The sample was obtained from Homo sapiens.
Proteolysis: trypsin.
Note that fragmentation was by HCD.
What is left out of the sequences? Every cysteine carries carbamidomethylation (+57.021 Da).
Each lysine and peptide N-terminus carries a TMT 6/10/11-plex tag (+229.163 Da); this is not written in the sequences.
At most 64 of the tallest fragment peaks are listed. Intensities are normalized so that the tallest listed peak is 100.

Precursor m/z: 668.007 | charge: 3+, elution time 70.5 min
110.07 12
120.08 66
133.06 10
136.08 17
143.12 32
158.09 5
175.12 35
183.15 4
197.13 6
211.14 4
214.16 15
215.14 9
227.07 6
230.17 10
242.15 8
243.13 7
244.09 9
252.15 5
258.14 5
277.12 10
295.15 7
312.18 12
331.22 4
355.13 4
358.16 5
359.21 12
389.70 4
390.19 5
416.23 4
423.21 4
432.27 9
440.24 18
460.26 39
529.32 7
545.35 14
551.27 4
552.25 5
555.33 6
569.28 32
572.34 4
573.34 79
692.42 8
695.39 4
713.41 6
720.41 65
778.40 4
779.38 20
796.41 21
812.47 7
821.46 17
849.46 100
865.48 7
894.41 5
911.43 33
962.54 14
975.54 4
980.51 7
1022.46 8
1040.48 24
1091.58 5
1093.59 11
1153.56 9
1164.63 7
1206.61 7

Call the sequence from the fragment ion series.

Since the precursor at m/z 668.007 has charge 3+, its neutral mass is 2000.999 Da.

The y series is read from the C-terminus and starts from water plus a proton (19.018):
y1 175.12: +156.10 = R
y2 312.18: +137.06 = H
y3 440.24: +128.06 = Q
y4 569.28: +129.04 = E
y6 796.41: +227.13 = maybe A + R, or L/I + N, or Q + V; order not shown
y7 911.43: +115.02 = D
y8 1040.48: +129.05 = E
y9 1153.56: +113.08 = L/I
MH+ exceeds the last y ion by 848.45, corresponding to a gap, not read here

b-ion ladder, read starting at the N-terminus, from a single proton (1.007):
b1 359.21: +358.20 = E with the terminal +229.16
b2 460.26: +101.05 = T
b3 573.34: +113.08 = L/I
b4 720.41: +147.07 = F
b5 849.46: +129.05 = E
b6 962.54: +113.08 = L/I
b7 1091.58: +129.04 = E
b8 1206.61: +115.03 = D

Combined: ETLFELED(227.13 Da)EQHR. These steps give only the mass of each gap. L = Leu or Ile.

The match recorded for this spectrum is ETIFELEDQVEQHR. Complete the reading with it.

The gap of 227.13 is QV, calculated 227.127.
Peptide mass: 2001.001 Da (calculated).

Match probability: 0.99
Ion assignments: {"110.07": "immonium H", "120.08": "immonium F", "158.09": "y1-NH3+", "175.12": "y1+", "197.13": "internal TI-H2O", "215.14": "internal TI", "230.17": "cleaved tag", "243.13": "internal EL", "244.09": "internal DQ", "277.12": "internal FE", "295.15": "y2-NH3+", "312.18": "y2+", "331.22": "a1+", "358.16": "internal LED", "359.21": "b1+", "389.70": "y6-H2O++", "390.19": "y6-NH3++", "423.21": "y3-NH3+", "432.27": "a2+", "440.24": "y3+", "460.26": "b2+", "545.35": "a3+", "551.27": "y4-H2O+", "552.25": "y4-NH3+", "555.33": "b3-H2O+", "569.28": "y4+", "573.34": "b3+", "692.42": "a4+", "720.41": "b4+", "778.40": "y6-H2O+", "779.38": "y6-NH3+", "796.41": "y6+", "821.46": "a5+", "849.46": "b5+", "894.41": "y7-NH3+", "911.43": "y7+", "962.54": "b6+", "1022.46": "y8-H2O+", "1040.48": "y8+", "1091.58": "b7+", "1153.56": "y9+", "1206.61": "b8+"}